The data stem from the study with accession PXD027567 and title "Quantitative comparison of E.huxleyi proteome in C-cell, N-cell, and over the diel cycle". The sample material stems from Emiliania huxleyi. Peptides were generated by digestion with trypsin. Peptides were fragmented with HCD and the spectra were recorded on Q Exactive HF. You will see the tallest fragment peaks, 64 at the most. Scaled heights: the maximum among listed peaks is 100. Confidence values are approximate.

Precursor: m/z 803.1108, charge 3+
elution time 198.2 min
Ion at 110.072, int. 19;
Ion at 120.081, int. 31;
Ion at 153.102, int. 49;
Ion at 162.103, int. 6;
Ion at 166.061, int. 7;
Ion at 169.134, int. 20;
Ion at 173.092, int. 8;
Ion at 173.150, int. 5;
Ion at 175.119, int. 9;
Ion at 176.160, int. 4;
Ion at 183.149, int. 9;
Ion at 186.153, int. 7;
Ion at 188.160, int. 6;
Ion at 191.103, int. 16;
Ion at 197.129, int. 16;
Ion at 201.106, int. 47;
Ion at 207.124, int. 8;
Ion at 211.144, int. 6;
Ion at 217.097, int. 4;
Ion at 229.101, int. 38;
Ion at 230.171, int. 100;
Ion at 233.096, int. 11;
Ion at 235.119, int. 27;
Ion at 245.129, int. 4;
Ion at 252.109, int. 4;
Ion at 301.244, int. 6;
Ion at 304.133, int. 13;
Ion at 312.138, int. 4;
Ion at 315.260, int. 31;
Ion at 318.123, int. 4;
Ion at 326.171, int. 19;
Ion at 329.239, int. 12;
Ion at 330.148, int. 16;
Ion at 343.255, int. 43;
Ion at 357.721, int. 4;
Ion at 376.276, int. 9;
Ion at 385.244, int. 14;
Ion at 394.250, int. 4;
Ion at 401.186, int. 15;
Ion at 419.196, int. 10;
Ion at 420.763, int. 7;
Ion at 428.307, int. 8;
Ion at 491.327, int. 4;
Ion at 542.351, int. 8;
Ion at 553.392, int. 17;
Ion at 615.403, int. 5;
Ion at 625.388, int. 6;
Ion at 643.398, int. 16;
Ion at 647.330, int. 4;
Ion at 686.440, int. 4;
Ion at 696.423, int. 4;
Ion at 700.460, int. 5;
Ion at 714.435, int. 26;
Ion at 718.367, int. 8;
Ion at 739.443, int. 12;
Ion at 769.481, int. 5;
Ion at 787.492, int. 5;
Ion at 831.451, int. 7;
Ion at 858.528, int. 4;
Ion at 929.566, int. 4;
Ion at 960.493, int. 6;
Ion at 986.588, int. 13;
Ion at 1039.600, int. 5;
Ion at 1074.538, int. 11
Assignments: y_1 +R 175.119; y_5 647.330; y_6 +A 718.367; y_7 +I 831.451; y_8 +E 960.493; y_9 +N 1074.538; b_1 +[TMT6plex]-I 343.255; b_3 +PL 553.392; b_4 +F 700.460; b_5 +S 787.492; b_6 +A 858.528; b_7 +A 929.566; b_8 +G 986.588; y_2-NH3 318.123; b_5-H2O 769.481; a_1 315.260; imm H 110.072; imm F 120.081; intact tag 230.171
What it could be: {"[TMT6plex]-IPLFSAAGLPHNEIAAQIC[Carbamidomethyl]R": "secure"}
Formula: C105[13C]4H176N29[15N]O29S | Mass error: +2.5 ppm | Matched intensity: 38% | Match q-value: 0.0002 | Organism: Emiliania huxleyi | Observed mass: 2406.311 Da | Residues the ladder does not order: P2-L3, L9-H11, A16-C19